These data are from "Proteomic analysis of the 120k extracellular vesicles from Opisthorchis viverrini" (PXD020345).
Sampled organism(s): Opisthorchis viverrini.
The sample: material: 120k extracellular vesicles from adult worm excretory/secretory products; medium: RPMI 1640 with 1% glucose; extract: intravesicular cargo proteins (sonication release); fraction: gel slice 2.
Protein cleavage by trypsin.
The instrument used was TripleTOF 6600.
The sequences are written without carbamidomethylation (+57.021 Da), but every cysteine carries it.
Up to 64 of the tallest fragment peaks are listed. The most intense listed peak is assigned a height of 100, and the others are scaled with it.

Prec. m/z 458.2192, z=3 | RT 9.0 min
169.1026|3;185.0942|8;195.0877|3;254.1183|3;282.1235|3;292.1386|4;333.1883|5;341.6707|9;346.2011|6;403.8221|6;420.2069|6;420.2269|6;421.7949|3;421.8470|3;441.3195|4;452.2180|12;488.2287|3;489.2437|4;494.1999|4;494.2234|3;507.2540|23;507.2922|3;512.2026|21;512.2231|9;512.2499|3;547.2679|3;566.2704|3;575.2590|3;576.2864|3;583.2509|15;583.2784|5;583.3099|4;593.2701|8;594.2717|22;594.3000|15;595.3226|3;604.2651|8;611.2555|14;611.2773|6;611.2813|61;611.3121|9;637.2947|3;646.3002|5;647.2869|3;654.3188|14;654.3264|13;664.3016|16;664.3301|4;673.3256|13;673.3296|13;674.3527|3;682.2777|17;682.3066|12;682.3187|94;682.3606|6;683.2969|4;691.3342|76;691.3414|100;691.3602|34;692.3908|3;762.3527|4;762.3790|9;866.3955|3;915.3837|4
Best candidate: GHSTEVAPSSSASR, 0.99
PTMs: none
Explained intensity: 47%
Observed mass: 1371.636 Da
Stretches of unproven order: G1-H2, T4-E5, A12-R14
Fragment annotation:
169.1026|3 ?;185.0942|8 PS internal;195.0877|3 b2;254.1183|3 a3;282.1235|3 b3;292.1386|4 ?;333.1883|5 y3;341.6707|9 b7++;346.2011|6 ?;403.8221|6 ?;420.2069|6 ?;420.2269|6 y4;421.7949|3 ?;421.8470|3 ?;441.3195|4 ?;452.2180|12 prec-H2O+++;488.2287|3 ?;489.2437|4 y5-H2O;494.1999|4 b5-H2O;494.2234|3 ?;507.2540|23 y5;507.2922|3 ?;512.2026|21 b5;512.2231|9 ?;512.2499|3 ?;547.2679|3 b12-H2O++;566.2704|3 ?;575.2590|3 ?;576.2864|3 y6-H2O;583.2509|15 ?;583.2784|5 a6;583.3099|4 ?;593.2701|8 b6-H2O;594.2717|22 y6;594.3000|15 ?;595.3226|3 ?;604.2651|8 ?;611.2555|14 ?;611.2773|6 b6;611.2813|61 ?;611.3121|9 ?;637.2947|3 ?;646.3002|5 ?;647.2869|3 ?;654.3188|14 a7;654.3264|13 ?;664.3016|16 b7-H2O;664.3301|4 ?;673.3256|13 y7-H2O;673.3296|13 ?;674.3527|3 ?;682.2777|17 ?;682.3066|12 ?;682.3187|94 b7;682.3606|6 ?;683.2969|4 ?;691.3342|76 y7;691.3414|100 ?;691.3602|34 ?;692.3908|3 ?;762.3527|4 ?;762.3790|9 y8;866.3955|3 b9;915.3837|4 ?